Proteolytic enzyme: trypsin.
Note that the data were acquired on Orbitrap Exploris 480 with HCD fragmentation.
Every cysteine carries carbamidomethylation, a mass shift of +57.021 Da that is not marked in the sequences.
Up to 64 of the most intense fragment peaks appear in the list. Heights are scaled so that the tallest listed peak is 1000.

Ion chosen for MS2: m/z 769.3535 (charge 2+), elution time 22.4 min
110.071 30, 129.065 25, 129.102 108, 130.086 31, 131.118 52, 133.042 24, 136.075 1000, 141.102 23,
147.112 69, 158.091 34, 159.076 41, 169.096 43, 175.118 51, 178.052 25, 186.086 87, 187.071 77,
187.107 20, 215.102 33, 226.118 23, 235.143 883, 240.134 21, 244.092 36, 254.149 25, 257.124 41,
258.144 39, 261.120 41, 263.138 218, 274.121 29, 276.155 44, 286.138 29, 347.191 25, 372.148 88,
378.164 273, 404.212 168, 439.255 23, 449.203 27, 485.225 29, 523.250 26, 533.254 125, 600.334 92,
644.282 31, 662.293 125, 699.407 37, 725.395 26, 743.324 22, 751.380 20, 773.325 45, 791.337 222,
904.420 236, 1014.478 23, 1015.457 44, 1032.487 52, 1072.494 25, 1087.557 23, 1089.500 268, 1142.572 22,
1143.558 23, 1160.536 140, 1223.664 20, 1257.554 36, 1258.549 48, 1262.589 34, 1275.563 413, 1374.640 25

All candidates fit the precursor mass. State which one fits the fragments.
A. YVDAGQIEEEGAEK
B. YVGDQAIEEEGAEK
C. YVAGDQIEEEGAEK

A - YVDAGQIEEEGAEK. b and y ions that find a matching peak: 16 for A, 11 for B and 12 for C.

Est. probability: 99%
Identified fragments:
- AG internal, 129.065
- y1-H2O, 129.102
- y1-NH3, 130.086
- imm Y, 136.075
- y1, 147.112
- GQ-CO internal, 158.091
- DA-CO internal, 159.076
- GQ internal, 186.086
- DA internal, 187.071
- VD-CO internal, 187.107
- VD internal, 215.102
- a2, 235.143
- DAG internal, 244.092
- AGQ internal, 257.124
- y2-H2O, 258.144
- b2, 263.138
- y2, 276.155
- VDA internal, 286.138
- y3, 347.191
- DAGQ internal, 372.148
- b3, 378.164
- y4, 404.212
- b4, 449.203
- y5, 533.254
- y6-H2O, 644.282
- y6, 662.293
- y7-H2O, 773.325
- y7, 791.337
- y8, 904.420
- y9-H2O, 1014.478
- y9-NH3, 1015.457
- y9, 1032.487
- y10, 1089.500
- y11, 1160.536
- y12-H2O, 1257.554
- y12-NH3, 1258.549
- y12, 1275.563
- y13, 1374.640